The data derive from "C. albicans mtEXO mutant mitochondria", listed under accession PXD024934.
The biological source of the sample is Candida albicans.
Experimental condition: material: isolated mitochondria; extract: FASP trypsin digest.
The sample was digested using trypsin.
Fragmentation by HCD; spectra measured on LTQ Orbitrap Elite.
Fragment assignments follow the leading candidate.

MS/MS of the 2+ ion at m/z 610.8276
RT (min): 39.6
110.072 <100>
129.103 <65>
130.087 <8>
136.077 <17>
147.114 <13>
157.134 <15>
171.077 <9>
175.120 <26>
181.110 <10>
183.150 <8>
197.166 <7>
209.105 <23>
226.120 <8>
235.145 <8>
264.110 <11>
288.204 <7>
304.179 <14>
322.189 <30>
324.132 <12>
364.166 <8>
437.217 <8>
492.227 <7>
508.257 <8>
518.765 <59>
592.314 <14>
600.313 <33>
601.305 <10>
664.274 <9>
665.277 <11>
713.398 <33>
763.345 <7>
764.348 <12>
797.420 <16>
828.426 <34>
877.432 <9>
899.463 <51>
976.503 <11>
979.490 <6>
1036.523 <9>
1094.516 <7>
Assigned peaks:
  175.120 y1 +R
  600.313 y5
  713.398 y6 +L
  828.426 y7 +D
  899.463 y8 +A
  1036.523 y9 +H
  518.765 y9²⁺
  322.189 b3 +AIH
  508.257 b5 +AD
  304.179 b3-H2O
  157.134 a2
  181.110 int(HA-CO)
  209.105 int(HA)
  226.120 int(PQ)
  324.132 int(HAD)
  437.217 int(IHAD)
  110.072 Imm-H
Peptide call: AIHADLPQAER
Confidence in the match: 99%
Alternative assignments: -
PTMs: none
Molecular formula: C52H85N17O17
Theoretical neutral mass: 1219.6309 Da
Mass error: +8.0 ppm
From protein: ATP-dependent RNA helicase eIF4A (TIF1, P87206)
Protein's organism: Candida albicans
Neutral mass: 1219.641 Da